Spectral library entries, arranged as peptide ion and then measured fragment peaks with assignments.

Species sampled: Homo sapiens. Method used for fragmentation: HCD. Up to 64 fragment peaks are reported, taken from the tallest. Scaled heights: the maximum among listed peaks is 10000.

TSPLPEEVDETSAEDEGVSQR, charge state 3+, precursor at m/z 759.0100
116.071:284,
159.076:232 (internal SA),
161.092:641 (a2),
175.120:1747 (y1),
183.150:1517 (internal PL-CO),
185.056:190,
189.088:848 (b2),
201.087:240 (internal AE),
211.145:1334 (internal PL),
217.083:208 (internal DE-CO),
227.067:213 (internal DE-H2O),
227.102:240 (internal PE),
245.078:1233 (internal DE),
257.148:244,
268.130:1299 (b3-H2O),
286.142:695 (b3),
294.953:437,
299.060:803,
302.097:237 (internal DEG),
303.178:1166 (y2),
356.148:820 (internal PEE),
371.230:1299 (a4),
373.180:240 (y3-NH3),
381.214:683 (b4-H2O),
390.210:10000 (y3),
399.225:2764 (b4),
429.091:209,
455.219:844,
486.181:231,
489.278:1633 (y4),
503.107:212,
546.300:6777 (y5),
566.283:258 (internal PLPEE),
570.247:831,
633.235:199,
657.334:212 (y6-H2O),
665.352:747 (internal PLPEEV),
675.343:2106 (y6),
699.286:545 (internal PEEVDE),
736.359:179 (b7-H2O),
748.259:198,
754.360:495 (b7),
772.360:219 (y7-H2O),
782.323:215,
790.371:4133 (y7),
800.335:564,
817.402:195,
835.428:215 (b8-H2O),
847.328:195,
851.347:181,
853.431:1283 (b8),
877.312:182,
901.405:569 (y8-H2O),
909.430:264,
919.415:3662 (y8),
940.386:187,
968.460:231 (b9),
990.448:1571 (y9),
1077.487:944 (y10),
1097.498:486 (b10),
1178.527:487 (y11),
1180.530:240 (b11-H2O),
1198.539:527 (b11),
1202.480:461
Estimated confidence: 0.90

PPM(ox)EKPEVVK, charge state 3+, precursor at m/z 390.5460
110.071:1438,
129.102:9795 (y1-H2O),
130.086:5488 (y1-NH3),
136.076:1351,
147.113:8369 (y1),
153.103:919,
155.082:892,
157.134:5142,
159.113:10000,
167.118:833 (a2),
175.119:2374,
181.097:1231,
185.129:919,
187.108:1509,
227.103:2434,
240.134:884,
242.150:915,
245.096:1824,
246.181:3232 (y2),
259.142:1060,
284.171:1436,
286.176:2410 (y5²⁺),
310.140:866,
321.177:991,
326.171:3223 (internal PEV),
336.862:2202,
345.250:1456 (y3),
358.194:1478 (y9³⁺),
367.731:849,
368.205:959,
369.213:2300 (precursor-CH4SO³⁺),
374.138:1061 (internal PM(ox)E),
400.204:2559,
405.739:819 (y7-H2O²⁺),
414.202:1824,
416.731:2030,
425.239:968 (internal PEVV),
438.234:1372,
448.731:4028,
456.262:1501 (y8-CH4SO²⁺),
462.268:1104,
462.727:1356 (b8²⁺),
463.270:1833,
470.260:1050,
474.292:1306 (y4),
482.756:1531,
483.249:1081,
488.262:956 (y8²⁺),
498.265:1021,
502.232:1177 (internal PM(ox)EK),
504.790:5566 (y9-CH4SO²⁺),
535.287:2551 (b5-CH4SO),
536.789:3799 (y9²⁺),
571.345:5137 (y5),
591.309:3210,
592.313:8301,
599.284:986 (b5),
699.441:1295 (y6),
763.400:1233,
783.419:1105,
827.395:1448,
828.486:1309 (y7),
862.467:936,
911.522:2140 (y8-CH4SO)
Estimated confidence: 0.99